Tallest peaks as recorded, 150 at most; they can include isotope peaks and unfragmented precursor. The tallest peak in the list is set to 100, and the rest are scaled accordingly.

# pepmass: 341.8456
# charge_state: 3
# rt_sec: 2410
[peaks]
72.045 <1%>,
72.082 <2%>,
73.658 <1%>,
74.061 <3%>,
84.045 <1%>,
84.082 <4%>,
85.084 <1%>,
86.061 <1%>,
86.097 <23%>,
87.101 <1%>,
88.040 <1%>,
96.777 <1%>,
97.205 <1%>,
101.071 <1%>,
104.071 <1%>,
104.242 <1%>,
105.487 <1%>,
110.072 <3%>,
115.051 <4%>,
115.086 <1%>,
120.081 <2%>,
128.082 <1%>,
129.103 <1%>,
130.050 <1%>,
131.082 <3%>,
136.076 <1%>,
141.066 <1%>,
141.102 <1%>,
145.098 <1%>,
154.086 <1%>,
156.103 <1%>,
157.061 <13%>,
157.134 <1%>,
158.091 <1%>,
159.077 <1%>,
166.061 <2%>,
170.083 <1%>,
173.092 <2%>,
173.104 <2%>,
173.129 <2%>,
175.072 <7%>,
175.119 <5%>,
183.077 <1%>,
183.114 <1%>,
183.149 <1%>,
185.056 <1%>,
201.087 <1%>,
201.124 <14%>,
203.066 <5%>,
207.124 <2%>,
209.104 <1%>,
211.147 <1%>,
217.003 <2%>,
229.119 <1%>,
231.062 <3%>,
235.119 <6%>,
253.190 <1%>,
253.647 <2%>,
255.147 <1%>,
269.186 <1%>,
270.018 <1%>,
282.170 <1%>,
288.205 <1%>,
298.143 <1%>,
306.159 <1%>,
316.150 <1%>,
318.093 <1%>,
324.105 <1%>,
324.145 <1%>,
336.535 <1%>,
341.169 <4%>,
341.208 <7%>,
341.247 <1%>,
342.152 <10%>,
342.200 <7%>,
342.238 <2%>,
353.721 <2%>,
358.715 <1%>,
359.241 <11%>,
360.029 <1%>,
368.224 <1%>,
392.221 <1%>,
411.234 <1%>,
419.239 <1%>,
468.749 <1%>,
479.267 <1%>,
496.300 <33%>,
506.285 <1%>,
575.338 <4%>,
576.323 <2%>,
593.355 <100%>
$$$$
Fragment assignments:
y1 +R: 175.119
y2 +L: 288.205
y3 +A: 359.241
y4 +H: 496.300
y5 +P: 593.355
y6(2+) +I: 353.721
y7(2+) +D: 411.234
y8(2+) +D: 468.749
b2 +SD: 203.066
b3 +D: 318.093
y1-NH3: 158.091
y5-NH3: 576.323
b2-H2O: 185.056
b6-H2O(2+): 324.145
a2: 175.072
int. DI-CO: 201.124
int. PH-CO: 207.124
int. HA: 209.104
int. DI: 229.119
int. DD: 231.062
int. PH: 235.119
int. PHA: 306.159
int. IPHA: 419.239
immonium L/I: 86.097
immonium D: 88.040
immonium H: 110.072
immonium L/I+i: 87.101
Sequence: SDDIPHALR, 99%
Chemical formula: C43H70N14O15
Precursor error: +0.5 ppm
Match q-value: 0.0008
Protein: Eukaryotic translation initiation factor 3 subunit E (EIF3E, P60228)
Species: Homo sapiens
Observed mass: 1022.515 Da
Order not fixed by the main ion series: none

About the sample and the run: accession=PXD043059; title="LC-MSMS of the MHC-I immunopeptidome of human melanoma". The sample was obtained from Homo sapiens. Sample conditions: extract: MHC class I immunoprecipitated peptides. The experiment did not involve protease digestion of the sample. Acquisition was done on orbitrap.